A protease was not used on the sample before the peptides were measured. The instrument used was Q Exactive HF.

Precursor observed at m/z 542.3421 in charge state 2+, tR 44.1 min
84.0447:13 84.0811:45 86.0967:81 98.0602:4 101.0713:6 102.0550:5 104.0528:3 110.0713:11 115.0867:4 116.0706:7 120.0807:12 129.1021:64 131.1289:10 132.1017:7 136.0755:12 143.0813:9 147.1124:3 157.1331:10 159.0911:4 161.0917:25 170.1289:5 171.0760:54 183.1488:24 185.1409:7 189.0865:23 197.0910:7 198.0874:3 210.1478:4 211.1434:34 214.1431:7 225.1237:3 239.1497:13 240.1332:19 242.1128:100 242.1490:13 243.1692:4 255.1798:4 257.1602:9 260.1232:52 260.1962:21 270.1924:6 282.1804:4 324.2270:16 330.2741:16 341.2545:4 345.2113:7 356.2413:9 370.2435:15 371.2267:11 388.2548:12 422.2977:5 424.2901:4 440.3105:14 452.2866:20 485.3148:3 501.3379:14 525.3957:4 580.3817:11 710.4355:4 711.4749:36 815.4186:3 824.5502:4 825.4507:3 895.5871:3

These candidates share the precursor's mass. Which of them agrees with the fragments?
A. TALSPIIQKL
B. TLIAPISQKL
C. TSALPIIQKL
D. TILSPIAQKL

Final answer: C, TSALPIIQKL.

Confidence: very high
Explained peaks: 84.04 (imm Q-NH3), 84.08 (imm K-NH3), 86.10 (imm L/I), 101.07 (imm Q), 132.10 (y1), 161.09 (a2), 171.08 (b2-H2O), 183.15 (internal-LP-CO), 189.09 (b2), 211.14 (internal-LP), 242.11 (b3-H2O), 242.15 (internal-IQ), 243.17 (y2-NH3), 257.16 (internal-QK), 260.12 (b3), 260.20 (y2), 282.18 (internal-ALP), 324.23 (internal-LPI), 356.24 (y6^2+), 370.24 (y3-H2O), 371.23 (y3-NH3), 388.25 (y3), 452.29 (internal-PIIQ), 501.34 (y4), 580.38 (internal-PIIQK), 711.47 (y6), 895.59 (y8)